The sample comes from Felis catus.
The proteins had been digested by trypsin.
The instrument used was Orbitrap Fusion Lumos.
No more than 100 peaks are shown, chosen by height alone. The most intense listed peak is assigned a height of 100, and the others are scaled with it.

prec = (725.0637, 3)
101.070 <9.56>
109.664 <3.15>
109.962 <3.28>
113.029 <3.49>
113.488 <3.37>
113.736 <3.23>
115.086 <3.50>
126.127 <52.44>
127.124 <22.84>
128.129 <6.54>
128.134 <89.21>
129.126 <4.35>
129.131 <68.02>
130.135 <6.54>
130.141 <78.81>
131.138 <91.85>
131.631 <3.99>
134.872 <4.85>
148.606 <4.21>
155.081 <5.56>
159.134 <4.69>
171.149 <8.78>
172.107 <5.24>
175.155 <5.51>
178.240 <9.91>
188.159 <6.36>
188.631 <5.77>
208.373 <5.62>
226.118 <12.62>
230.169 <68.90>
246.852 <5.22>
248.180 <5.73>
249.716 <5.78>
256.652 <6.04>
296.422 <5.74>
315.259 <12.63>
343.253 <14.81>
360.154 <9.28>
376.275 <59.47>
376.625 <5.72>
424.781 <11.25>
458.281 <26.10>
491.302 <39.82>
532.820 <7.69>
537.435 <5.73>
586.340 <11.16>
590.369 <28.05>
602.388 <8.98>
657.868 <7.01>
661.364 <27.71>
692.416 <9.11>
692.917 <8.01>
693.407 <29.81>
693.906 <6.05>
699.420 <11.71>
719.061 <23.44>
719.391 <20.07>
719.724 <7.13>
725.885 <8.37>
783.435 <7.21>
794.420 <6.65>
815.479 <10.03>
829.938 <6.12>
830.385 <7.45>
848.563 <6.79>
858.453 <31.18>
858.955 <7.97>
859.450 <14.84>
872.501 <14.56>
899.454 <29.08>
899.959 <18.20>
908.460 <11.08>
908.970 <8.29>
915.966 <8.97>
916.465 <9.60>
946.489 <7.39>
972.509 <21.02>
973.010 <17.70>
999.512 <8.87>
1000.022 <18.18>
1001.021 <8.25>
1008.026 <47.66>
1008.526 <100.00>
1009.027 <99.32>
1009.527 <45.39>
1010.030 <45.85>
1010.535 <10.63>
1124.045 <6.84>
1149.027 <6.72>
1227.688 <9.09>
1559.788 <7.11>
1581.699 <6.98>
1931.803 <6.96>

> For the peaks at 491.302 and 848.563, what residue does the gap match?
The match is lysine (K) with a TMT 6/10/11-plex tag: gap 357.261, residue mass 357.258.

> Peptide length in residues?
It contains 13 residues.

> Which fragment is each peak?
y1+ at 376.275, y2+ at 491.302, y3+ at 848.563, y3++ at 424.781, y5++ at 532.820, y6+ at 1227.688, y7++ at 657.868, y9++ at 794.420, y10++ at 829.938, y11++ at 858.453, y12++ at 915.966, b1+ at 343.253, b2+ at 458.281, b4+ at 586.340, b5+ at 699.420, b7+ at 946.489, b12++ at 899.454, a1+ at 315.259, prec-H2O+++ at 719.061, intact tag at 230.169, tag reporter at 126.127, tag reporter at 127.124, tag reporter at 128.129, tag reporter at 128.134, tag reporter at 129.126, tag reporter at 129.131, tag reporter at 130.135, tag reporter at 130.141, tag reporter at 131.138, prec-H2O+++ 13C at 719.391, prec-H2O+++ 13C2 at 719.724, y11++ 13C at 858.955, y11++ 13C2 at 859.450, b12++ 13C at 899.959, y12++ 13C at 916.465

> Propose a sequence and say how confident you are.
[+229.1629]-LDGALC[+57.0215]SYSEK[+229.1629]DK[+229.1629] [confident]

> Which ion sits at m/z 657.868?
m/z 657.868 is y7++: the last 7 residues (SYSEKDK), charge 2+.

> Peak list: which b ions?
b1, b2, b4, b5, b7 and b12.

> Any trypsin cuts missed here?
The chain stayed uncut after K11, which makes 1.

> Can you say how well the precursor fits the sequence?
m/z (calc) = 725.0641; error = -0.6 ppm.